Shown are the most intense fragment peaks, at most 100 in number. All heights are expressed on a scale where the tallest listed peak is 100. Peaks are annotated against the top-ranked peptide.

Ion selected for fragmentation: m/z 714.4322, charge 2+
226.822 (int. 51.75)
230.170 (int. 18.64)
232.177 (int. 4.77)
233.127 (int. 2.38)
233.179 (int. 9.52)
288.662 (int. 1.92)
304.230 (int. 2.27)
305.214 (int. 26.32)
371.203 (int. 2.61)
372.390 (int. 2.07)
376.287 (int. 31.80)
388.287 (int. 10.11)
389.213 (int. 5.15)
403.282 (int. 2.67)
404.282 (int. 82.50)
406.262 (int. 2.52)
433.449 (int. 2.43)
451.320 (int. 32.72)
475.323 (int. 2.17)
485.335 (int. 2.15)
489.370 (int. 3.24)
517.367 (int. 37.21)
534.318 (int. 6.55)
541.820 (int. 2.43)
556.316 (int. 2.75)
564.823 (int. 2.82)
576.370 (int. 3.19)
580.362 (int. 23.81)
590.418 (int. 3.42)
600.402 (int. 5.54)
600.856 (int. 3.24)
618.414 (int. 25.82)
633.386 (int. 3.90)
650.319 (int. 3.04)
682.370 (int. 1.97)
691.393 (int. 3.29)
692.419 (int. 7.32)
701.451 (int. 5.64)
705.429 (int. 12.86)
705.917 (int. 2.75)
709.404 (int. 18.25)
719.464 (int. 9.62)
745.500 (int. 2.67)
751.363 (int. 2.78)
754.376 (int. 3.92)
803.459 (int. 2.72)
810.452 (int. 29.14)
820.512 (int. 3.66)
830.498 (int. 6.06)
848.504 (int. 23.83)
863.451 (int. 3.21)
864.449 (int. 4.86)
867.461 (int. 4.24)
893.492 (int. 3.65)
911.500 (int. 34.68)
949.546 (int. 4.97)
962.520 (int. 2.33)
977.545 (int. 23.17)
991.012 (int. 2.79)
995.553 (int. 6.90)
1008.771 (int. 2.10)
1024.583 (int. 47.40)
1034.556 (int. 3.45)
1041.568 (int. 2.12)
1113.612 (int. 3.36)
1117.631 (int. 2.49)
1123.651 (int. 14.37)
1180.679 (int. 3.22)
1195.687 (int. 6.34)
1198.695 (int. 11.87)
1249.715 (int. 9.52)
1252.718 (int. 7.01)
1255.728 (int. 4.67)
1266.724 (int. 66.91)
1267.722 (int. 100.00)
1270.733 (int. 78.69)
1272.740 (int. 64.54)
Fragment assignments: 451.320 = y1, 580.362 = y2, 709.404 = y3, 810.452 = y4, 911.500 = y5, 1024.583 = y6, 404.282 = b1, 517.367 = b2, 618.414 = b3, 719.464 = b4, 848.504 = b5, 977.545 = b6, 691.393 = y3-H2O, 893.492 = y5-H2O, 600.402 = b3-H2O, 701.451 = b4-H2O, 830.498 = b5-H2O, 376.287 = a1, 489.370 = a2, 590.418 = a3, 820.512 = a5, 949.546 = a6, 705.429 = p-H2O(2+), 705.917 = p-NH3(2+), 305.214 = cleaved tag
Ranked matches: {"(tmtpro)-VLTTEEK(tmtpro)": "99%"}
Modifications: a TMTpro tag on the N-terminus and a TMTpro tag on K7; Calculated mass: 1426.8528 Da; Explained intensity: 46%; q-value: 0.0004; Protein: Uncharacterized protein (Bd3802, Q6MGW7); Residues: 153-159; Precursor neutral mass: 1426.850 Da; Residues whose order the peaks leave open: none

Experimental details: The sample was prepared from Bdellovibrio bacteriovorus HD100. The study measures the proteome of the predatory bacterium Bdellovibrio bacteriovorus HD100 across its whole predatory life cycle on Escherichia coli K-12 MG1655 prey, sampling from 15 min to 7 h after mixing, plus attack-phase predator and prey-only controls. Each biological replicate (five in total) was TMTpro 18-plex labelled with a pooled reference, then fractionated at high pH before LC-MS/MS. Recorded for this sample: strain: HD100 and K-12 MG1655; material: cell pellet; genotype: wild type; medium: Ca/HEPES buffer. The digest was prepared with trypsin. MS instrument: Orbitrap Fusion Lumos.